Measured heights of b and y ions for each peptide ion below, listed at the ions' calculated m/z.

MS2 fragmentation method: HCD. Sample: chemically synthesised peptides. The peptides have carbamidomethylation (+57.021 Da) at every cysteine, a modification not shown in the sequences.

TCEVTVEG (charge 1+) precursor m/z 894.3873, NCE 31
1) 391.128;100 b3
2) 262.086;59 b2
3) 490.197;40 b4
4) 591.244;20 b5
5) 690.313;6 b6
6) 205.082;5 y2

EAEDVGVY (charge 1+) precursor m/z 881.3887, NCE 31
1) 445.157;100 b4
2) 201.087;53 b2
3) 601.246;44 b6
4) 330.130;26 b3
5) 182.081;19 y1
6) 544.225;19 b5
7) 281.150;13 y2
8) 700.315;10 b7
9) 338.171;4 y3
10) 437.239;3 y4

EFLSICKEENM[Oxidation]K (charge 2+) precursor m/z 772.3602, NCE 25
1) 634.305;100 y10 2+
2) 277.118;94 b2
3) 954.402;89 y7
4) 577.763;72 y9 2+
5) 1154.518;70 y9
6) 707.839;39 y11 2+
7) 1067.486;33 y8
8) 390.202;31 b3
9) 408.191;28 y3
10) 794.371;28 y6
11) 666.276;27 y5
12) 1136.529;25 b9
13) 477.234;24 b4
14) 537.234;21 y4
15) 1267.602;19 y10
16) 294.148;15 y2
17) 147.113;14 y1
18) 1007.487;14 b8
19) 625.790;10 b10 2+
20) 1250.572;9 b10
21) 534.247;8 y8 2+
22) 699.307;8 b11 2+
23) 477.705;7 y7 2+
24) 590.318;7 b5
25) 750.349;7 b6
26) 1397.608;7 b11
27) 878.444;4 b7
28) 568.768;2 b9 2+

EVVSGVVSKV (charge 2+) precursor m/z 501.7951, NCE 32
1) 675.404;100 y7
2) 774.472;61 y8
3) 333.213;55 y3
4) 229.118;53 b2
5) 432.282;45 y4
6) 588.372;39 y6
7) 246.181;29 y2
8) 531.350;9 y5
9) 328.187;5 b3
10) 118.086;4 y1
11) 472.240;3 b5
12) 338.205;2 y7 2+
13) 571.309;2 b6
14) 873.540;2 y9
15) 387.740;1 y8 2+

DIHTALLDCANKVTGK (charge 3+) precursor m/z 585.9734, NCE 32
1) 651.346;100 b6
2) 366.177;32 b3
3) 695.872;32 y13 2+
4) 439.232;30 y8 2+
5) 305.182;29 y3
6) 538.262;23 b5
7) 764.401;22 y14 2+
8) 204.134;21 y2
9) 646.388;20 y6
10) 645.348;18 y12 2+
11) 717.425;18 y7
12) 147.113;17 y1
13) 992.483;17 y9
14) 520.247;15 b9 2+
15) 404.250;13 y4
16) 609.829;13 y11 2+
17) 877.456;13 y8
18) 467.225;12 b4
19) 553.287;12 y10 2+
20) 879.457;12 b8
21) 496.745;11 y9 2+
22) 532.345;9 y5
23) 229.118;8 b2
24) 1105.567;7 y10
25) 440.232;5 b8 2+
26) 323.698;4 y6 2+
27) 359.216;3 y7 2+
28) 326.177;2 b6 2+
29) 1039.488;2 b9
30) 1110.525;2 b10
31) 1218.651;2 y11
32) 1224.568;2 b11
33) 1289.688;2 y12
34) 382.719;1 b7 2+
35) 726.369;1 b13 2+
36) 820.943;1 y15 2+

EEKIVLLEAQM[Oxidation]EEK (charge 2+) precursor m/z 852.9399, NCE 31
1) 1205.608;100 y10
2) 1106.540;97 y9
3) 500.271;79 b4
4) 993.456;75 y8
5) 880.372;65 y7
6) 751.329;42 y6
7) 599.340;38 b5
8) 387.187;37 b3
9) 1318.692;30 y11
10) 723.897;25 y12 2+
11) 712.424;20 b6
12) 552.233;14 y4
13) 680.292;11 y5
14) 276.155;8 y2
15) 788.419;8 y13 2+
16) 147.113;7 y1
17) 259.092;7 b2
18) 405.198;5 y3
19) 954.551;5 b8
20) 1025.588;3 b9